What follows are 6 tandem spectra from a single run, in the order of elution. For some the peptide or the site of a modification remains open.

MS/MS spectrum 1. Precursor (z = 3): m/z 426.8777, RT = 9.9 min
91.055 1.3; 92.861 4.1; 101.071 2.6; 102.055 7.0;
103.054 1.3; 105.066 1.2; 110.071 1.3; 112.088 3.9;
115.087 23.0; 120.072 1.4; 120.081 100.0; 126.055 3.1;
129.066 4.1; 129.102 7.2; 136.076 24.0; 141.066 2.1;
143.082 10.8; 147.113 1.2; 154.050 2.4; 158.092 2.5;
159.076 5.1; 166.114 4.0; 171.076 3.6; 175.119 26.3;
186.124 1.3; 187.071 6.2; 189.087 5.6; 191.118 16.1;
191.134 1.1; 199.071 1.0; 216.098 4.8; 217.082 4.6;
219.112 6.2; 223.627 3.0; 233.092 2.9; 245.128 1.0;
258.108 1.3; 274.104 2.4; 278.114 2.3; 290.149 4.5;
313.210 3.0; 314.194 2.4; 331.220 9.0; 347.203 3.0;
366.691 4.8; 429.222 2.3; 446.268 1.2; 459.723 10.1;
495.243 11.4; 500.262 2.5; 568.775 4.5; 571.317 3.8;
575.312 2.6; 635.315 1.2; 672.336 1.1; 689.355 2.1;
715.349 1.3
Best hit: AAFAGESQAN[Deamidated]RR
Confidence: very high
Also possible: -
Calculated monoisotopic mass: 1277.6113 Da
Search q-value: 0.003
Interpreted peaks:
101.071	immonium Q
102.055	immonium E
112.088	immonium R-NH3
115.087	a2
120.081	immonium F
129.066	internal-AG
143.082	b2
158.092	y1-NH3
159.076	internal-GE-CO
166.114	y2 2+
175.119	y1
187.071	internal-GE
189.087	internal-ES-CO
191.118	internal-AF-CO
199.071	internal-ES-H2O
216.098	internal-SQ
217.082	internal-ES
219.112	internal-AF
223.627	y3 2+
258.108	internal-AGE
274.104	internal-GES
290.149	b3
313.210	y2-H2O
314.194	y2-NH3
331.220	y2
366.691	y6 2+
429.222	y3-NH3
459.723	y8 2+
495.243	y9 2+
500.262	y4-NH3
568.775	y10 2+
715.349	y6-NH3

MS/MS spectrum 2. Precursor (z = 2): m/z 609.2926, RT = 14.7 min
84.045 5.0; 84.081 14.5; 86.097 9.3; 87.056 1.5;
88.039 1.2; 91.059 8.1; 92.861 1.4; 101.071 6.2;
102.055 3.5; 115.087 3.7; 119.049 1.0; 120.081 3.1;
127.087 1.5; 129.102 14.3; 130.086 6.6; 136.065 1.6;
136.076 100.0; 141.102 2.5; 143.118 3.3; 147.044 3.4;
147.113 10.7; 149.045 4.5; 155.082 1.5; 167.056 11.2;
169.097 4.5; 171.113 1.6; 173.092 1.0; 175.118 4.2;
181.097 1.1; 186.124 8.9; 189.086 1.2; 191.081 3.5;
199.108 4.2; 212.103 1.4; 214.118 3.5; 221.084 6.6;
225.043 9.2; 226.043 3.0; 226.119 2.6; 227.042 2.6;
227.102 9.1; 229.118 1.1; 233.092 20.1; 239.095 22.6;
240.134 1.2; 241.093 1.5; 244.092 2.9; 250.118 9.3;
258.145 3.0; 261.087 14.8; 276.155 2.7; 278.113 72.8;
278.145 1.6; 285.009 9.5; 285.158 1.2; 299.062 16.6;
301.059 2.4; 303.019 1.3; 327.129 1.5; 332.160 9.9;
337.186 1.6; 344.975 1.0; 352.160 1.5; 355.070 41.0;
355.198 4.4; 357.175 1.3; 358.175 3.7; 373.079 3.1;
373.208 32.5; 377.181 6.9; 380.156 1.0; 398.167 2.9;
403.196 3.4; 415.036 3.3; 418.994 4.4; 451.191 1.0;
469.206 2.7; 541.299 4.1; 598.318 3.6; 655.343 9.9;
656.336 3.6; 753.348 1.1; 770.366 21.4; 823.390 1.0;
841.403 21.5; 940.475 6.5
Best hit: YNVAN[Deamidated]GGPAPEK
Confidence: very high
Also possible: -
Calculated monoisotopic mass: 1216.5724 Da
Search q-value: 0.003
Interpreted peaks:
84.045	immonium E-H2O
84.081	immonium K-NH3
87.056	immonium N
102.055	immonium E
127.087	internal-GP-CO
129.102	y1-H2O
130.086	y1-NH3
136.076	immonium Y
141.102	internal-PA-CO
143.118	internal-VA-CO
147.113	y1
155.082	internal-GP
169.097	internal-PA
171.113	internal-VA
186.124	internal-NV-CO
199.108	internal-PE-CO
212.103	internal-GGP
214.118	internal-NV
226.119	internal-GPA
227.102	internal-PE
244.092	internal-AN[Deamidated]G
250.118	a2
258.145	y2-H2O
261.087	b2-NH3
276.155	y2
278.113	b2
285.158	internal-NVA
327.129	internal-N[Deamidated]GGP
355.198	y3-H2O
373.208	y3
377.181	b3
541.299	y5
598.318	y6
655.343	y7
753.348	y8-NH3
770.366	y8
823.390	y9-H2O
841.403	y9
940.475	y10

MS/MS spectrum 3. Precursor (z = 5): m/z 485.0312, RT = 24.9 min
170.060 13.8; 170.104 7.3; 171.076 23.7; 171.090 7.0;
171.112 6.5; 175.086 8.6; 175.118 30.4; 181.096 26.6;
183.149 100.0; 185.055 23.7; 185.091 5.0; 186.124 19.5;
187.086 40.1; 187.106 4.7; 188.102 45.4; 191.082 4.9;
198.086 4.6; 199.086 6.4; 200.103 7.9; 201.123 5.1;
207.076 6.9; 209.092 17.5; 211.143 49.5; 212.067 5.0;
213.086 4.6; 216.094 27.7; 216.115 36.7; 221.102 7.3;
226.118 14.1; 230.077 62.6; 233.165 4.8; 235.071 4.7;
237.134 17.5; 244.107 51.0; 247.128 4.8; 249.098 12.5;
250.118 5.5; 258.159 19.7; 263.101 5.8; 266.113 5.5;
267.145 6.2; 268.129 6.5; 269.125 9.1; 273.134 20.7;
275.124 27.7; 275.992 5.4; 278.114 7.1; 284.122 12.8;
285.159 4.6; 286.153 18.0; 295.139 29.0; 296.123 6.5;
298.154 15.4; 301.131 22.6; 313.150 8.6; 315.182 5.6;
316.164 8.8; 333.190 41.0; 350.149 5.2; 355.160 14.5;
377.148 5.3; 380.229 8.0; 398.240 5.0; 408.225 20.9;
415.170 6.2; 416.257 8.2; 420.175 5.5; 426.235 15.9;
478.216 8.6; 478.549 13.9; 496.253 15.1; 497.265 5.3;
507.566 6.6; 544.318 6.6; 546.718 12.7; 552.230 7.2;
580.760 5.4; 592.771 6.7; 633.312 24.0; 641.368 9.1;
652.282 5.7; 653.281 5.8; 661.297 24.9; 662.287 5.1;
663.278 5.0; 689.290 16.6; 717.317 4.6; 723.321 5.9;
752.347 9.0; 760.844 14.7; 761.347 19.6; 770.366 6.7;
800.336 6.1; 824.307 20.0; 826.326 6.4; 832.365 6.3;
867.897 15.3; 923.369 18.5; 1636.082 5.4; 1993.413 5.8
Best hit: NTPIFNN[Deamidated]VAQHYNHHHYWK
Confidence: moderate
Also possible: NTPIFN[Deamidated]NVAQHYNHHHYWK (very low)
Interpreted peaks for the leading candidate:
188.102	a2
198.086	b2-H2O
216.094	b2
285.159	a3
295.139	b3-H2O
296.123	b3-NH3
313.150	b3
315.182	y2-H2O
316.164	y2-NH3
333.190	y2
398.240	a4
408.225	b4-H2O
415.170	internal-HYN
426.235	b4
496.253	y3
507.566	y11 3+
552.230	internal-HYNH
592.771	y8 2+
633.312	y4
661.297	y9 2+
752.347	y11-NH3 2+
760.844	y11 2+
761.347	y11 2+ 13C
770.366	y5
867.897	y13 2+

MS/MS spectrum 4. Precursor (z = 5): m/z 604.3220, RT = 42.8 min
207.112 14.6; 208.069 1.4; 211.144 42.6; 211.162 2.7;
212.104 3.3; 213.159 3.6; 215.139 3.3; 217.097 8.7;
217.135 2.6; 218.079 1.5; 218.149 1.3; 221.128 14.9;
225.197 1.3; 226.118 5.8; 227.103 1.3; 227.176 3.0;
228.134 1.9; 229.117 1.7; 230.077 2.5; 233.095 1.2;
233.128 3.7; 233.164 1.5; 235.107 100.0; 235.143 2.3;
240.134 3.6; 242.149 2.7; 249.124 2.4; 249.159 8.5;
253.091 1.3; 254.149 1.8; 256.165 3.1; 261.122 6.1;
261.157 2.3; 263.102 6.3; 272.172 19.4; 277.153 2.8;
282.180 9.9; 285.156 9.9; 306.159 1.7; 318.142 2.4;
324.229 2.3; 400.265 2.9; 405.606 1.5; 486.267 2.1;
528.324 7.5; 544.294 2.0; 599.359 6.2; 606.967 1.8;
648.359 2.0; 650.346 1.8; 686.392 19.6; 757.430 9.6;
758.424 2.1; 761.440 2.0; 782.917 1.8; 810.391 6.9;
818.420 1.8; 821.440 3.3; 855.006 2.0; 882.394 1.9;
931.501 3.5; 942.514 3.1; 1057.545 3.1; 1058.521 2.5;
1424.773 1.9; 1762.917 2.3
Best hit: DFPILSERPYGKPLAYLDNAASAQKPR
Confidence: high
Also possible: -
Calculated monoisotopic mass: 3016.5771 Da
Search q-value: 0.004
Termini: one end was not made by the enzyme
Interpreted peaks:
211.144	internal-PI
227.176	internal-IL
229.117	internal-LD
230.077	internal-DN
233.128	internal-PY-CO
235.107	a2
249.159	internal-YL-CO
261.122	internal-PY
263.102	b2
272.172	y2
277.153	internal-YL
282.180	internal-PLA
318.142	internal-PYG
324.229	internal-PIL
400.265	y3
486.267	internal-LSER
528.324	y4
599.359	y5
686.392	y6
757.430	y7
942.514	y9
1057.545	y10

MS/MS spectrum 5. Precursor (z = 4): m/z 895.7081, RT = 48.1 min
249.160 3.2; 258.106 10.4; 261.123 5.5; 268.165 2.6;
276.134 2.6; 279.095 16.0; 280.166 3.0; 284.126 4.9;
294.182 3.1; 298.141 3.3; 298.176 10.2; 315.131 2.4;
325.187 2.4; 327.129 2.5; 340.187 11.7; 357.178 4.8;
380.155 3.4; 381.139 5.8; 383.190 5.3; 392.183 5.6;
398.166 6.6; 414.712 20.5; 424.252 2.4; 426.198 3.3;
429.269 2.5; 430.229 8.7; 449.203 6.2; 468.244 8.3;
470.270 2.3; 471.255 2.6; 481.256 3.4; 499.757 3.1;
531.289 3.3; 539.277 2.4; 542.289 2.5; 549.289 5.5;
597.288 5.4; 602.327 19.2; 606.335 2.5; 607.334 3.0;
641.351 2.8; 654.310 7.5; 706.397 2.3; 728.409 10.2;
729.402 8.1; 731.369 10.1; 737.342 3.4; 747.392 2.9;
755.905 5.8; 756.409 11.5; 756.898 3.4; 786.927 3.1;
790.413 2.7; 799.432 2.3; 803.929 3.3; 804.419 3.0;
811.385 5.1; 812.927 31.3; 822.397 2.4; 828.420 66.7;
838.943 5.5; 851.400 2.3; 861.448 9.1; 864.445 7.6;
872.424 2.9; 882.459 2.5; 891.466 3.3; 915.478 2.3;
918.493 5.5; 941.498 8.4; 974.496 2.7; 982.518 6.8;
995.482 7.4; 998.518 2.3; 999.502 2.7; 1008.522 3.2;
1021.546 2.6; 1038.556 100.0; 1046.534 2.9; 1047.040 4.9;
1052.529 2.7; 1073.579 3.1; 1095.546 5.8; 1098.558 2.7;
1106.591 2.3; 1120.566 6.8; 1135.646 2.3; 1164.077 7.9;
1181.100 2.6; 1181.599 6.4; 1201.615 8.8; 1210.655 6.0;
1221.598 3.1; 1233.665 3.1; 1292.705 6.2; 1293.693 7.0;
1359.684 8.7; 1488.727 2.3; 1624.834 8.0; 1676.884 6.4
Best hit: YDLPQPFHVLATQNPLEQEGTYPLPEAQLDR
Confidence: high
Also possible: -
Calculated monoisotopic mass: 3578.7682 Da
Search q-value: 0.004
Interpreted peaks:
258.106	internal-EQ
261.123	internal-YP
279.095	b2
298.141	internal-PEA
315.131	internal-QEG
325.187	internal-NPL
340.187	internal-PLE
357.178	y6-H2O 2+
392.183	b3
414.712	y7 2+
426.198	internal-PEAQ
468.244	internal-PLEQ
471.255	y8 2+
481.256	internal-PFHV
531.289	y4
597.288	internal-PLEQE
602.327	y5
654.310	internal-PLEQEG
731.369	y6
811.385	y7-NH3
828.420	y7
861.448	b15 2+
941.498	y8
982.518	b17 2+
1021.546	y9-NH3
1038.556	y9
1046.534	b18 2+
1047.040	b18 2+ 13C
1181.100	b21-H2O 2+
1181.599	b21-H2O 2+ 13C
1201.615	y10
1359.684	y12
1488.727	y13
1624.834	b14

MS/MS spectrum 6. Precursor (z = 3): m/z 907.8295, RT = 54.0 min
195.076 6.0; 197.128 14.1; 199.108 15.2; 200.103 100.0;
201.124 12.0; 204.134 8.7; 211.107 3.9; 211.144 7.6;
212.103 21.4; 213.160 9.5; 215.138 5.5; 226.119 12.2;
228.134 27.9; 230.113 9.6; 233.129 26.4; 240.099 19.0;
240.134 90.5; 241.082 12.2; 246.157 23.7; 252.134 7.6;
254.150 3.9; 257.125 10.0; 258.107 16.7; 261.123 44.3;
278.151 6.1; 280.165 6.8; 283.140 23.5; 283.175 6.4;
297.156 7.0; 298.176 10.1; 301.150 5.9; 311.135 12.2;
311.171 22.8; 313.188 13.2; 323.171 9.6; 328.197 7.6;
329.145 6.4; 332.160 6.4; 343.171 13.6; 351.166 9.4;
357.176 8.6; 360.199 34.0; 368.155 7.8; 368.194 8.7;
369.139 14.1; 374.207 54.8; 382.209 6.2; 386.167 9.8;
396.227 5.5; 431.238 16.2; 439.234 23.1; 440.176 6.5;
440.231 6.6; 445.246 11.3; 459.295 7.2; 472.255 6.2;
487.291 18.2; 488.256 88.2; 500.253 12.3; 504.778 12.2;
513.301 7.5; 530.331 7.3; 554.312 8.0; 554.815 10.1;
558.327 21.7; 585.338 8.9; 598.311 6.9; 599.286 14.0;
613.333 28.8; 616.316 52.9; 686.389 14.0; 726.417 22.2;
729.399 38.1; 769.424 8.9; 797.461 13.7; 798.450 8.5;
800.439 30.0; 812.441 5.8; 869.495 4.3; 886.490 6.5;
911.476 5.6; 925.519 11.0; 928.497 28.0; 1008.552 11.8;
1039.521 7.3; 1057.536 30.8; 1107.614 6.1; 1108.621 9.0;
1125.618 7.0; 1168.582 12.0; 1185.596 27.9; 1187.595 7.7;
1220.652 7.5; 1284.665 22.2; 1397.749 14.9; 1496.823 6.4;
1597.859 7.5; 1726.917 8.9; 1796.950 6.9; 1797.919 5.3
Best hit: no peptide assigned

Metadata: Sample conditions: organism: bioreactor microbial community (Methylocystis, Pseudoxanthomonas, Meiothermus); treatment: methane with selenate as electron acceptor. Proteins were subjected to digestion with trypsin. Fragmentation by HCD; spectra measured on Q Exactive Plus.